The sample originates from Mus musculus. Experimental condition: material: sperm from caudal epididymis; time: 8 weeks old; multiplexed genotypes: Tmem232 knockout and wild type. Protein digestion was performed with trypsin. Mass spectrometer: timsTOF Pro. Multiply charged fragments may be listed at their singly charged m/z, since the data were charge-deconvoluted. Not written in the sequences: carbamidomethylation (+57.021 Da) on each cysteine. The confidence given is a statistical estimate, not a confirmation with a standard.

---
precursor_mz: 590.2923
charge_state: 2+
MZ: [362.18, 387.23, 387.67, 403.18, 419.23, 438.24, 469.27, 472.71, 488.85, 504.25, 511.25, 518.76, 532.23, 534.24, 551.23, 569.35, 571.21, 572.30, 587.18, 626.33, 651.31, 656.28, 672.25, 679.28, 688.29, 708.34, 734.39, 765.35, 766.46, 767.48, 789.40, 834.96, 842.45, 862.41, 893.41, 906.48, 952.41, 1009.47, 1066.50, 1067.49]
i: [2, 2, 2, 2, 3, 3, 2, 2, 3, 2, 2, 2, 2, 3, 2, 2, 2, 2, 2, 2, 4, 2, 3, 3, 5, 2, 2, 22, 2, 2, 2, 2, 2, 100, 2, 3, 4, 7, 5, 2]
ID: LGFPGGFVDDR
Probability correct: 0.99
Formula: C54H78N14O16
Precursor mass error: -1.7 ppm
Share of listed intensity explained: 64%
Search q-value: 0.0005
Source protein: U8 snoRNA-decapping enzyme (Nudt16l2, E9Q9G1)
Position in protein: 56-66
Protein's organism: Mus musculus
Measured neutral mass: 1178.570 Da
Order taken from the database: V8-R11
Assignments:
504.25: y4
651.31: y5
708.34: y6
765.35: y7
862.41: y8
1009.47: y9
1066.50: y10